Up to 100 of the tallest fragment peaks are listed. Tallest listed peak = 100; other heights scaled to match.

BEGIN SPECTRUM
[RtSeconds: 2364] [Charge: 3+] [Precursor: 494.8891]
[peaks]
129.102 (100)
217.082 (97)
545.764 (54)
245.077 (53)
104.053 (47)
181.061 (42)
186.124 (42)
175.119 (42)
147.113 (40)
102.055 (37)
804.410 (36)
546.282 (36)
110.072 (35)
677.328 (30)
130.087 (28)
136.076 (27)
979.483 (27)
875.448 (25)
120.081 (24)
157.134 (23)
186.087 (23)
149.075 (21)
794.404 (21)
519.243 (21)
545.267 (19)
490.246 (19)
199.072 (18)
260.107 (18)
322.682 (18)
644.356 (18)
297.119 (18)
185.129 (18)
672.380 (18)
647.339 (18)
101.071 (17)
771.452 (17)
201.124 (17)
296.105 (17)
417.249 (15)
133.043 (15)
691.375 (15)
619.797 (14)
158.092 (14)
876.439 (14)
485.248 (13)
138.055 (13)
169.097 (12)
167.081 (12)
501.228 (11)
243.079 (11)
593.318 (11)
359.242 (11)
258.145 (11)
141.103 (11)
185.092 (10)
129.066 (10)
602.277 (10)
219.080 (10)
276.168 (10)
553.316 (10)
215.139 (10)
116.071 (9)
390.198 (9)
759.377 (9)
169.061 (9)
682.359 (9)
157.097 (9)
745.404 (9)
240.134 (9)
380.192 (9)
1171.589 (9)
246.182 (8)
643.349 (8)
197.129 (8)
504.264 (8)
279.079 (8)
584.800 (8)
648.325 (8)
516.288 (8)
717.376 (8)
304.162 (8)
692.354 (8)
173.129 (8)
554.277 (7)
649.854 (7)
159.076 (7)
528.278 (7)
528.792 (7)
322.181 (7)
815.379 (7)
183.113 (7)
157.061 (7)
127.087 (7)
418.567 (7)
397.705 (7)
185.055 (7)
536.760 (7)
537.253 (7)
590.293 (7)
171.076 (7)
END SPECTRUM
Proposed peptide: DEMQGQFKENEK (prob. 99%)
Modifications: none
Calculated monoisotopic mass: 1481.6457 Da
Explained intensity: 39%
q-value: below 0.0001
Source protein: Myosin motor domain-containing protein (DPMN_026642, A0A9D4RDQ0)
Residues the ladder does not order: D1-E2, G5-Q6, N10-E11
Fragment assignments: 129.10 -> y(1)-H2O+ | 217.08 -> a(2)+ | 545.76 -> y(9)-NH3++ | 245.08 -> b(2)+ | 104.05 -> imm(M) | 147.11 -> y(1)+ | 102.06 -> imm(E) | 130.09 -> y(1)-NH3+ | 979.48 -> y(8)+ | 120.08 -> imm(F) | 794.40 -> y(6)+ | 519.24 -> y(4)+ | 545.27 -> y(9)-H2O++ | 490.25 -> y(8)++ | 647.34 -> y(5)+ | 101.07 -> imm(Q) | 619.80 -> y(10)++ | 501.23 -> y(4)-H2O+ | 258.15 -> y(2)-H2O+ | 390.20 -> y(3)+ | 554.28 -> y(9)++ | 397.71 -> y(6)++

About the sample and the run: Sample origin: Dreissena rostriformis bugensis. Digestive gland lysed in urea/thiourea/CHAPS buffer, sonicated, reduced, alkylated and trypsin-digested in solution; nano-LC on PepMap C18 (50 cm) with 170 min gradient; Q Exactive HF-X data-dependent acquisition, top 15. Conditions of this sample: material: digestive gland. Digestion enzyme: trypsin. The instrument was Q Exactive HF-X.